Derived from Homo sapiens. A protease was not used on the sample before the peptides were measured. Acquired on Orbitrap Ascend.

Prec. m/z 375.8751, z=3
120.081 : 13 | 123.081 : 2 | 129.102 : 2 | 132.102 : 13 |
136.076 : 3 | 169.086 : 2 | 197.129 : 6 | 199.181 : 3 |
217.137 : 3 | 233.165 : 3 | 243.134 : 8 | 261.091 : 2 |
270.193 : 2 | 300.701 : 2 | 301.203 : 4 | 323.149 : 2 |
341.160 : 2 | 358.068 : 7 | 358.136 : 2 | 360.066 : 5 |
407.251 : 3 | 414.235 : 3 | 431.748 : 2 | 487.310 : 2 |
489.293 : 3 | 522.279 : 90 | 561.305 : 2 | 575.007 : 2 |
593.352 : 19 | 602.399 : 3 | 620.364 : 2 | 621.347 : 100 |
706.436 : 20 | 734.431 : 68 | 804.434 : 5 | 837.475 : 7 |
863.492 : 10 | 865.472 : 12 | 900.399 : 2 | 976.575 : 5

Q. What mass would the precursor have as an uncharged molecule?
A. The neutral mass is 1124.603 Da, from (m/z − 1.00728) × 3.

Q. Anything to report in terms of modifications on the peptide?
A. No.

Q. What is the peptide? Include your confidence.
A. RLHDVLMEL (firm, 99%)

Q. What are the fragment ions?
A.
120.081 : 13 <?> | 123.081 : 2 <?> | 129.102 : 2 <?> | 132.102 : 13 <y1> |
136.076 : 3 <?> | 169.086 : 2 <?> | 197.129 : 6 <?> | 199.181 : 3 <?> |
217.137 : 3 <?> | 233.165 : 3 <?> | 243.134 : 8 <y2-18> | 261.091 : 2 <int. ME> |
270.193 : 2 <b2> | 300.701 : 2 <?> | 301.203 : 4 <?> | 323.149 : 2 <?> |
341.160 : 2 <?> | 358.068 : 7 <?> | 358.136 : 2 <?> | 360.066 : 5 <?> |
407.251 : 3 <b3> | 414.235 : 3 <?> | 431.748 : 2 <?> | 487.310 : 2 <?> |
489.293 : 3 <?> | 522.279 : 90 <b4> | 561.305 : 2 <?> | 575.007 : 2 <?> |
593.352 : 19 <a5> | 602.399 : 3 <?> | 620.364 : 2 <?> | 621.347 : 100 <b5> |
706.436 : 20 <a6> | 734.431 : 68 <b6> | 804.434 : 5 <?> | 837.475 : 7 <a7> |
863.492 : 10 <?> | 865.472 : 12 <b7> | 900.399 : 2 <?> | 976.575 : 5 <?>